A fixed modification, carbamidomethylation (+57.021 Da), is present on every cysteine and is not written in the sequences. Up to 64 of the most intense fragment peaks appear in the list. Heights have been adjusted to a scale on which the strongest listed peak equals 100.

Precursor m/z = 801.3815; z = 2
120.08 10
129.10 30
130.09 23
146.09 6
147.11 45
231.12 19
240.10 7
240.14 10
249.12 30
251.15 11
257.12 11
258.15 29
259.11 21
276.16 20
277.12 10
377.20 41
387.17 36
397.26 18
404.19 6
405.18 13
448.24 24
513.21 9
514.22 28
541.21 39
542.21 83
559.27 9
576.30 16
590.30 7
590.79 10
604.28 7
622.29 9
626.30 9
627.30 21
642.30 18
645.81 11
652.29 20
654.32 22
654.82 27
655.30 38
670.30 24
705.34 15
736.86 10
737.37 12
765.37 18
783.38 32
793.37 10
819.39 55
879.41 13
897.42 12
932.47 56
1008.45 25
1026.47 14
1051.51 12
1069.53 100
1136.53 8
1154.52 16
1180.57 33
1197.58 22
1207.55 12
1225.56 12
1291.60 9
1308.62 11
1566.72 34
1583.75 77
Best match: EFQQHLNEQATEK - 0.99
Mods: none
Cleavages seen: 12 of 12
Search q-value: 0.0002
Protein: N5-carboxyaminoimidazole ribonucleotide mutase (purE, A0ABY3Z507)
Measured neutral mass: 1600.748 Da
Order not shown by the fragments: none
Annotation:
m/z 120.08: immonium F
m/z 129.10: y1-H2O
m/z 130.09: y1-NH3
m/z 147.11: y1
m/z 249.12: a2
m/z 251.15: internal HL
m/z 257.12: internal QQ
m/z 258.15: y2-H2O
m/z 259.11: b2-H2O
m/z 276.16: y2
m/z 277.12: b2
m/z 377.20: y3
m/z 387.17: b3-H2O
m/z 404.19: internal FQQ
m/z 405.18: b3
m/z 448.24: y4
m/z 559.27: y5-NH3
m/z 576.30: y5
m/z 590.30: y10-H2O^2+
m/z 590.79: y10-NH3^2+
m/z 604.28: b10-H2O^2+
m/z 642.30: a5
m/z 652.29: b5-H2O
m/z 654.32: y11-H2O^2+
m/z 654.82: y11-NH3^2+
m/z 655.30: b11-NH3^2+
m/z 670.30: b5
m/z 705.34: y6
m/z 736.86: y12^2+
m/z 737.37: y12^2+ isotope
m/z 765.37: b6-H2O
m/z 783.38: b6
m/z 819.39: y7
m/z 879.41: b7-H2O
m/z 897.42: b7
m/z 932.47: y8
m/z 1008.45: b8-H2O
m/z 1026.47: b8
m/z 1069.53: y9
m/z 1154.52: b9
m/z 1180.57: y10-NH3
m/z 1197.58: y10
m/z 1207.55: b10-H2O
m/z 1225.56: b10

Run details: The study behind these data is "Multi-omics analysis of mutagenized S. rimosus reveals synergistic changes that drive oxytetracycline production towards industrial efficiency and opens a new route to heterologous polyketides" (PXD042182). Sample origin: Streptomyces rimosus subsp. rimosus. The sample: material: cells. Digestion was done with trypsin. The mass spectrometer used for acquisition was Q Exactive HF. Fragment m/z values are singly charged equivalents where a charge could be assigned, and as recorded otherwise.